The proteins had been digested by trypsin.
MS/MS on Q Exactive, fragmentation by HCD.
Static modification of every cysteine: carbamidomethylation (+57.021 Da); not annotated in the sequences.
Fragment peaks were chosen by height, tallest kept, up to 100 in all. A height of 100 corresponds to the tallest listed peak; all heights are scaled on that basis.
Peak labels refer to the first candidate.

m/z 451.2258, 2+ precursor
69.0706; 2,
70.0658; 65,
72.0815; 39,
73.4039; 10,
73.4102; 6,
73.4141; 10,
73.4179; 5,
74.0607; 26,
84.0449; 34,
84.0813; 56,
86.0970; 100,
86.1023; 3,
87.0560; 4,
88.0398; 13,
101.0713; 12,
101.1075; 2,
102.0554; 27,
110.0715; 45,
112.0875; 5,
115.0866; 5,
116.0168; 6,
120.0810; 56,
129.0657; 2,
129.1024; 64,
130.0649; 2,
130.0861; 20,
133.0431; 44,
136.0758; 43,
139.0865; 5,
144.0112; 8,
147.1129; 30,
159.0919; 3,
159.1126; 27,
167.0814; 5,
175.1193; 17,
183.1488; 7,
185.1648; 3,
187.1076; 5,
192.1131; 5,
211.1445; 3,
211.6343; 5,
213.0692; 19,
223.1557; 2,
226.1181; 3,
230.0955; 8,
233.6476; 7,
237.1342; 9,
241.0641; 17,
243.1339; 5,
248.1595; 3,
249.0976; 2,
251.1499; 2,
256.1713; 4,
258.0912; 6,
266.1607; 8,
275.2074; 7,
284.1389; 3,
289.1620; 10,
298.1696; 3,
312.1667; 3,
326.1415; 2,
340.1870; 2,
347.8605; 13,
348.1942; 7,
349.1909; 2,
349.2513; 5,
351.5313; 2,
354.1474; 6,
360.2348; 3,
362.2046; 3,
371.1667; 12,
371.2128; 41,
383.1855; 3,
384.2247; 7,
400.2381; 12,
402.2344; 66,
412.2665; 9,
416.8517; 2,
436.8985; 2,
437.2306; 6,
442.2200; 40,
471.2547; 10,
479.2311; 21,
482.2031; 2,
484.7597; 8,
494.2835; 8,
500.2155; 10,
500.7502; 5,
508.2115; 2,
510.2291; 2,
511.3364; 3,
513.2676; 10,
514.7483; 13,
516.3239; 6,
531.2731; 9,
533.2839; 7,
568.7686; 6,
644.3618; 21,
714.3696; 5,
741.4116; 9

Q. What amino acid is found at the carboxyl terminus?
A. That is lysine (K).

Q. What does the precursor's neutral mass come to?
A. From (m/z − 1.00728) × 2 we get 900.437 Da.

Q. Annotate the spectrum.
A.
ion	m/z
imm(P)	70.0658
imm(T)	74.0607
imm(E-H2O)	84.0449
imm(K-NH3)	84.0813
imm(L/I)	86.0970
imm(K)	101.1075
imm(E)	102.0554
y1-H2O	129.1024
y1-NH3	130.0861
a1	133.0431
y1	147.1129
a2	230.0955
y2	248.1595
b2	258.0912
PLE internal	340.1870
y7-H2O++	362.2046
y7++	371.2128
y4-H2O	384.2247
y4	402.2344
precursor-H2O++	442.2200
b4-H2O	482.2031
b4	500.2155
y5-H2O	513.2676
y5	531.2731
y6	644.3618
y7	741.4116

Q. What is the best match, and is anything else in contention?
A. CPLEPGTK
Conf.: 0.99
Competing matches: none found

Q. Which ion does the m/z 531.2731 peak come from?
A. The ion at m/z 531.2731 is y5, corresponding to the last 5 residues (EPGTK), charge 1+.

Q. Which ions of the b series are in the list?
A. b2 and b4.

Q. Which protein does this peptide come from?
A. Niemann-Pick type C2 sterol transporter 1 (npc2-1, A0A977T6V9), residues 102 to 109; number of other genes with the same peptide: 1.